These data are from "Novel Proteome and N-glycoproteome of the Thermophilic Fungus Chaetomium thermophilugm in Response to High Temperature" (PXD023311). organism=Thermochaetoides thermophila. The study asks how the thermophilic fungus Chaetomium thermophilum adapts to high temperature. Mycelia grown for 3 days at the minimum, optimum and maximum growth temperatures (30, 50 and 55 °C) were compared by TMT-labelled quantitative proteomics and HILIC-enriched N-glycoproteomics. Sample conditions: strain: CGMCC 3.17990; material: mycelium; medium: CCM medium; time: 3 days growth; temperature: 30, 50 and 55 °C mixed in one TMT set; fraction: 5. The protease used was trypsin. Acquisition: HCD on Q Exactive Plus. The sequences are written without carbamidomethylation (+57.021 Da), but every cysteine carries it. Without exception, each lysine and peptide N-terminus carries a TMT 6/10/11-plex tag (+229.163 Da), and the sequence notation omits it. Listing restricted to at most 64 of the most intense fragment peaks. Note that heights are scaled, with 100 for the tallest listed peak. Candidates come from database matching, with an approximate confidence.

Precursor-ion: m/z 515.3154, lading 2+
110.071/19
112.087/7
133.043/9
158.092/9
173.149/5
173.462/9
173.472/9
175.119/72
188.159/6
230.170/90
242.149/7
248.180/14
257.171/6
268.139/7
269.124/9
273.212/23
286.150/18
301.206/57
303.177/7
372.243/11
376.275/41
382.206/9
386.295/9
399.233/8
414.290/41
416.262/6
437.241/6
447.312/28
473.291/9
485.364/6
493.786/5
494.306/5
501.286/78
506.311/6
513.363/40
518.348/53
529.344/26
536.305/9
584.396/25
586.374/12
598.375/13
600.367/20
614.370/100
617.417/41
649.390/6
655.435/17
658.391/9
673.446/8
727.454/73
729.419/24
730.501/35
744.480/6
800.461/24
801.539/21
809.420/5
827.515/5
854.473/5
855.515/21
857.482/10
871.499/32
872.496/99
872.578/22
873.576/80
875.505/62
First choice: AAEILQR
How sure: 99%
PTMs: only the fixed ones; Molecular formula: C42[13C]4H81N12[15N]O13; Calculated mass: 1028.6181 Da; Explained intensity: 43%; Backbone bonds with an ion: 6 of 6; Source protein: Transaldolase (CTHT_0013420, G0S1F6); Protein positions: 139-145; Precursor neutral mass: 1028.616 Da; Stretches of unproven order: none
What each peak is:
  112.087 imm(R-17)
  158.092 y(1)-17
  175.119 y(1)
  230.170 tag ion
  273.212 a(1)
  286.150 y(2)-17
  301.206 b(1)
  303.177 y(2)
  372.243 b(2)
  399.233 y(3)-17
  416.262 y(3)
  473.291 a(3)
  501.286 b(3)
  506.311 parent-18^2+
  529.344 y(4)
  586.374 a(4)
  614.370 b(4)
  658.391 y(5)
  727.454 b(5)
  729.419 y(6)
  827.515 a(6)
  855.515 b(6)